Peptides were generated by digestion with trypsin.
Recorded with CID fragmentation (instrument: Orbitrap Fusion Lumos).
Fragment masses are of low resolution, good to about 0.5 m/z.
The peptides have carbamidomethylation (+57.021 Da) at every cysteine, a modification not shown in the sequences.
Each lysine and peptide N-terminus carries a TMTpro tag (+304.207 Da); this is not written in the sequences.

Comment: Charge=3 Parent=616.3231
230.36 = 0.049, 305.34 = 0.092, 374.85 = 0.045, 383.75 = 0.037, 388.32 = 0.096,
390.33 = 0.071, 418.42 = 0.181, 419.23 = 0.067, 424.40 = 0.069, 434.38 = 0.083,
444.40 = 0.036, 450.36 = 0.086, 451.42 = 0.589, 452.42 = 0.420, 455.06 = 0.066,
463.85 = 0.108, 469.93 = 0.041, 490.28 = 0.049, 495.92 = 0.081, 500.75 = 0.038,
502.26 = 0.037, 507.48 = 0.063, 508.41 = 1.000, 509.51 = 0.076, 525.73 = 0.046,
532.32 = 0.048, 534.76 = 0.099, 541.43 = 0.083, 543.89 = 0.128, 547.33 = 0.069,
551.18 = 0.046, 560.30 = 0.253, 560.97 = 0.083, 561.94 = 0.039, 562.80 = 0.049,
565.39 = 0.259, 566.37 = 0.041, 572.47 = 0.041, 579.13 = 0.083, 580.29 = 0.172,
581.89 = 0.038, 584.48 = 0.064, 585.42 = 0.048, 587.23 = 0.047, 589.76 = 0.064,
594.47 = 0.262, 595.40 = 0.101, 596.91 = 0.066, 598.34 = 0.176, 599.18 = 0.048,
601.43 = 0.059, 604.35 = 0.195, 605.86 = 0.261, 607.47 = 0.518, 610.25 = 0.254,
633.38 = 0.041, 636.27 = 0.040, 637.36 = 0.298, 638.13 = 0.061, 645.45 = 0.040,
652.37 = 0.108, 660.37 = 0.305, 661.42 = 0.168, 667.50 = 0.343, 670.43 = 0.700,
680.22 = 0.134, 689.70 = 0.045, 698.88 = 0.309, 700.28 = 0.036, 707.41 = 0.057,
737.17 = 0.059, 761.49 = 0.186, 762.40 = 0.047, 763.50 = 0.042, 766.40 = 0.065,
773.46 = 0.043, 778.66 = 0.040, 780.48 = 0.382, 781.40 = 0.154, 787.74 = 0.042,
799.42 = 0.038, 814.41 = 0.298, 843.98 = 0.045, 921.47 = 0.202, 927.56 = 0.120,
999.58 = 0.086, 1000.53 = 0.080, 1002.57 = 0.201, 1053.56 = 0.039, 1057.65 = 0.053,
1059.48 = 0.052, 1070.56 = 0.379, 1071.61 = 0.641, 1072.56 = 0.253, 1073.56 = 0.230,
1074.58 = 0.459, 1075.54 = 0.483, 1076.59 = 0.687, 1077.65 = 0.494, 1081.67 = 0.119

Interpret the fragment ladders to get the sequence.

The uncharged mass of the precursor at m/z 616.3231 (3+) is 1845.947 Da.

From the C-terminus, the y series, with water plus one proton (19.018) as its origin:
y1 451.42: +432.40 = K(+304.21)
y2 508.41: +56.99 = G
y3 637.36: +128.95 = E
y4 766.40: +129.04 = E
What is left from the last y ion to MH+: 1080.55 = a gap, not read here

The b ions, taken from the N-terminus, build up from a proton (1.007):
b2 547.33: +546.32 = a gap that could be E + L/I, or N + Q, after taking off the terminal +304.21
b3 660.37: +113.04 = L/I
b4 761.49: +101.12 = T
b5 921.47: +159.98 = C(+57.02)

b 921.47 plus y 766.40 differs from the neutral mass plus two protons by 160.09 = C(+57.02)

These steps get as far as {546.32}LTCCEEGK, leaving the gaps open. I and L are not distinguished.

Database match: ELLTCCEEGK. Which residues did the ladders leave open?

[TMTpro]-EL weighs 546.334, for the gap of 546.32.
The peptide's calculated mass is 1845.946 Da.

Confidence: 0.99
Peak annotations:
451.42: y1
463.85: y5++
490.28: y2-H2O
508.41: y2
509.51: y2 isotope
534.76: y6-H2O++
541.43: b6++
543.89: y6++
547.33: b2
594.47: y7++
605.86: b7++
637.36: y3
660.37: b3
661.42: b3 isotope
670.43: b8++
698.88: b9++
707.41: y9++
761.49: b4
762.40: b4 isotope
766.40: y4
921.47: b5